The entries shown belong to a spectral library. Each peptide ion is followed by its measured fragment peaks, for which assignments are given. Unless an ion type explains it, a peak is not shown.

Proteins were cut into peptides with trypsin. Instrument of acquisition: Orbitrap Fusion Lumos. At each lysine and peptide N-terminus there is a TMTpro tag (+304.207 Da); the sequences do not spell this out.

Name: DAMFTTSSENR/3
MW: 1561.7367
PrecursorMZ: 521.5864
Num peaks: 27
120.081 56 imm F
221.129 3 int. FT-CO
231.113 4 int. FT-H2O
249.123 2 int. FT
272.136 7 y2-NH3
289.162 16 y2
305.216 4 cleaved tag
418.206 6 y3
420.241 33 b1
463.283 11 a2
488.210 2 y4-NH3
491.279 86 b2
505.236 21 y4
574.259 4 y5-H2O
592.268 51 y5
594.324 20 a3
622.319 100 b3
675.305 4 y6-H2O
676.293 2 y6-NH3
693.316 41 y6
741.393 7 a4
769.387 20 b4
794.363 29 y7
852.426 6 b5-H2O
870.434 2 b5
923.424 4 y8-H2O
941.434 7 y8
Estimated confidence: almost certain, 99%

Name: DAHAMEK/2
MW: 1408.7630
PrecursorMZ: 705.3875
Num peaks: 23
209.104 6 int. AH
305.214 24 cleaved tag
420.242 92 b1
451.321 56 y1
460.253 11 y5^2
463.283 9 a2
480.231 5 b6^2
491.279 48 b2
562.351 5 y2-H2O
580.362 41 y2
600.344 29 a3
628.338 100 b3
671.380 15 a4
696.388 19 precursor-H2O^2
699.375 94 b4
711.402 73 y3
782.440 73 y4
802.417 8 a5
830.414 44 b5
919.497 45 y5
931.456 7 a6
959.456 49 b6
990.536 63 y6
Estimated confidence: almost certain, 99%

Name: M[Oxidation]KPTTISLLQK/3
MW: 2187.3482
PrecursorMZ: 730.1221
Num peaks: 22
305.214 39 cleaved tag
442.779 21 b2^2
451.319 100 y1
452.251 13 b1
541.829 9 b4^2
562.350 24 y2-NH3
579.377 82 y2
592.353 33 b5^2
648.894 25 b6^2
692.407 24 b7^2
692.912 39 b7^2 13C
708.790 84 precursor-CH4SO^3
748.951 21 b8^2
749.452 22 b8^2 13C
820.554 11 b2-CH4SO
869.060 12 y10^2
892.577 57 y5
1005.662 17 y6
1106.705 10 y7
1107.714 10 y7 13C
1232.780 7 b6-CH4SO
1304.816 28 y9
Estimated confidence: almost certain, 99%

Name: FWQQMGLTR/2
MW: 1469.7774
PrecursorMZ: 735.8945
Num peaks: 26
175.119 53 y1
259.139 30 y2-NH3
305.214 41 cleaved tag
424.289 35 a1
429.246 9 y4-NH3
443.202 15 int. WQQ
446.272 27 y4
452.282 83 b1
560.285 15 y5-NH3
577.311 17 y5
610.367 15 a2
638.362 48 b2
688.340 14 y6-NH3
705.372 29 y6
726.886 10 precursor-H2O^2
727.379 16 precursor-NH3^2
766.422 52 b3
816.399 15 y7-NH3
833.426 41 y7
894.478 31 b4
1002.473 9 y8-NH3
1019.505 100 y8
1025.518 18 b5
1065.516 9 b6-NH3
1082.539 53 b6
1195.622 10 b7
Estimated confidence: almost certain, 99%

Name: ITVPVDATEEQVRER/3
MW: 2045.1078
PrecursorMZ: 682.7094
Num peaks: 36
175.118 31 y1
304.160 8 y2
305.215 10 cleaved tag
312.154 36 int. PVD
344.197 11 y5^2
390.304 15 a1
408.718 21 y6^2
418.298 39 b1
443.235 6 y3-NH3
501.337 12 b2-H2O
519.346 40 b2
542.306 6 y4-NH3
559.282 100 y9^2
590.418 12 a3
600.403 19 b3-H2O
618.414 89 b3
677.039 17 precursor-NH3^3
706.343 7 y12-NH3^2
714.855 36 y12^2
715.356 46 y12^2 13C
764.389 6 y13^2
764.892 6 y13^2 13C
799.403 14 y6-NH3
814.913 21 y14^2
815.414 30 y14^2 13C
816.433 9 y6
1029.493 11 y8-NH3
1046.523 7 y8
1100.530 14 y9-NH3
1117.555 26 y9
1215.555 16 y10-NH3
1232.581 8 y10
1410.702 6 y12-H2O
1411.682 32 y12-NH3
1428.704 37 y12
1628.827 6 y14
Estimated confidence: almost certain, 99%